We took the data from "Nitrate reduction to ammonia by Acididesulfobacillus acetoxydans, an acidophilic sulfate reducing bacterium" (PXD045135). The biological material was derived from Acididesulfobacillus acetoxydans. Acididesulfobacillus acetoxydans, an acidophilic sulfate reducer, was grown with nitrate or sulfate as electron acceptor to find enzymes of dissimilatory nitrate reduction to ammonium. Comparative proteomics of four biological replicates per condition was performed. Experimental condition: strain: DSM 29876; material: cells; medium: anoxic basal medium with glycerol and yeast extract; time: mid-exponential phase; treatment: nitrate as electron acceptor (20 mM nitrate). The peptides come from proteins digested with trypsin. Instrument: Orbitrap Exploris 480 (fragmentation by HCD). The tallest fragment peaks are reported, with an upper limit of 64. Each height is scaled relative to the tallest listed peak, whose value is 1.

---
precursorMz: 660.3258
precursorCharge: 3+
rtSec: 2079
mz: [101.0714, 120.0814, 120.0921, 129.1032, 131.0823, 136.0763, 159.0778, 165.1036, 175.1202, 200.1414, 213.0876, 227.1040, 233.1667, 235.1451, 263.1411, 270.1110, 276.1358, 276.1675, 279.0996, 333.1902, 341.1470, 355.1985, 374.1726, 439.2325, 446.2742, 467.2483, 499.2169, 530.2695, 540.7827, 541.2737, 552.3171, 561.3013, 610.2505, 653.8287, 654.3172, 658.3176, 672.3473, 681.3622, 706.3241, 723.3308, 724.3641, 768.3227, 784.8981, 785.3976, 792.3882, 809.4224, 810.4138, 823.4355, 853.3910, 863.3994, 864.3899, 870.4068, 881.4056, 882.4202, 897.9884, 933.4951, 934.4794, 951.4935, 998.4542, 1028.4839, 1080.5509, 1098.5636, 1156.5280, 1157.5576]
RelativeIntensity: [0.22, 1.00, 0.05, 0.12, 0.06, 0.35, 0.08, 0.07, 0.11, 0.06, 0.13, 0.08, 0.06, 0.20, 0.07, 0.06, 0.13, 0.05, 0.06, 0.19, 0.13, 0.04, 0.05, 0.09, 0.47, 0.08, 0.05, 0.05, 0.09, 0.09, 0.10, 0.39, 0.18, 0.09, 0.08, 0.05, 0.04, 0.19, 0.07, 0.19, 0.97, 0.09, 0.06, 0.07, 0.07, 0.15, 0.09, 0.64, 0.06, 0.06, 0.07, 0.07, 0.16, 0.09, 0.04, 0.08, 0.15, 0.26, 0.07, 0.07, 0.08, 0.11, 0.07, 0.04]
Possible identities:
1. ASPDQGPDLFQVYDIGTR (0.99)
Modifications: none
Elemental formula: C87H131N23O30
Matched intensity: 69%
Cleavages seen: 12 of 17
Protein match: Bacterial extracellular solute-binding protein (DEACI_1310, A0A8S0XVX2)
Protein positions: 88-105
Species: Acididesulfobacillus acetoxydans
Explained peaks:
- 101.0714: imm. Q
- 120.0814: imm. F
- 131.0823: a(2)+
- 136.0763: imm. Y
- 159.0778: b(2)+
- 175.1202: y(1)+
- 213.0876: internal PD
- 270.1110: internal GPD
- 276.1358: internal FQ
- 276.1675: y(2)+
- 279.0996: internal YD
- 333.1902: y(3)+
- 341.1470: internal PDQ
- 446.2742: y(4)+
- 467.2483: y(8)-H2O++
- 499.2169: b(5)+
- 540.7827: y(9)-H2O++
- 541.2737: y(9)-NH3++
- 561.3013: y(5)+
- 610.2505: internal PDQGPD
- 654.3172: precursor-H2O+++
- 724.3641: y(6)+
- 768.3227: b(8)+
- 823.4355: y(7)+
- 863.3994: b(9)-H2O+
- 881.4056: b(9)+
- 951.4935: y(8)+
- 1080.5509: y(9)-H2O+
- 1098.5636: y(9)+
- 1156.5280: b(11)+
Probably co-isolated: YVPEKFHEQLAPEFLQELYTR, charge 4, m/z 660.09; its peaks: b(2)+ 263.1411, y(3)+ 439.2325, y(4)+ 552.3171, y(5)+ 681.3622, y(6)+ 809.4224